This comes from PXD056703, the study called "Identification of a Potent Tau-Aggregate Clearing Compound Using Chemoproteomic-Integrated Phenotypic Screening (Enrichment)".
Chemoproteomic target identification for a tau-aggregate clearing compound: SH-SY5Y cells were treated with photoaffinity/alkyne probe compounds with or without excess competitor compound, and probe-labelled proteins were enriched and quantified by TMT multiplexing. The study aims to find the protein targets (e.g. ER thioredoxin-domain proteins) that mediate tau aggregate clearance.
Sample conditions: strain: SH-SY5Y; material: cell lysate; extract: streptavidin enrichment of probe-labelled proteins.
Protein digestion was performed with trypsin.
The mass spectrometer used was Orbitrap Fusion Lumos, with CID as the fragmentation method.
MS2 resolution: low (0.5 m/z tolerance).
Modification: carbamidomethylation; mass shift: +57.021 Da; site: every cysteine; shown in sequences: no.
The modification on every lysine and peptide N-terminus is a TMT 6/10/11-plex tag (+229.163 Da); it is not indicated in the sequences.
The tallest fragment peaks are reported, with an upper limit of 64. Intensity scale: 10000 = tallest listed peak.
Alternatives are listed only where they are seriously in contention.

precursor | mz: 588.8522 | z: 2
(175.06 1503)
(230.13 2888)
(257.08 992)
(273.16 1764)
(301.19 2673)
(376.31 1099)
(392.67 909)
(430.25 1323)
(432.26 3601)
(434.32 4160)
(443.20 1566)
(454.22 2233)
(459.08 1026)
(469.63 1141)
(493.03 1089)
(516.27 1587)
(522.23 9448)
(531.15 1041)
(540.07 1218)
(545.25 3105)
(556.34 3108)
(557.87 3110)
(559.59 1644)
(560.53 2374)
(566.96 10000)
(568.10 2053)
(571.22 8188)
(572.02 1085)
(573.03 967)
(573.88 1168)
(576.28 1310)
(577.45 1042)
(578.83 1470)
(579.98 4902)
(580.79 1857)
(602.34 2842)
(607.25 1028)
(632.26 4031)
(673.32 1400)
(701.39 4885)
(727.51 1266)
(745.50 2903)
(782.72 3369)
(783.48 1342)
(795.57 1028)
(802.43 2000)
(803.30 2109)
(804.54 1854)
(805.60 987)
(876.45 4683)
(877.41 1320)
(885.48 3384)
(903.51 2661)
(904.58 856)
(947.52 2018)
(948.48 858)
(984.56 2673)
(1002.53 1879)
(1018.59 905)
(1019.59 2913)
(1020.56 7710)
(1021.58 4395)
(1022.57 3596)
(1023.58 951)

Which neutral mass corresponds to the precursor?
1175.690 Da [(m/z − 1.00728) × 2].

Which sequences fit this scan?
AMLGVTTVR [99%]

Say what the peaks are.
y1 175.06
y6 632.26
y7 745.50
y8 876.45
b1 301.19
b2 432.26
b3 545.25
b4 602.34
b5 701.39
b6 802.43
b7 903.51
b8 1002.53
b7-H2O 885.48
b8-H2O 984.56
a1 273.16
precursor-H2O^2 579.98
y8+i 877.41
b7+i 904.58

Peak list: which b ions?
b1, b2, b3, b4, b5, b6, b7 and b8.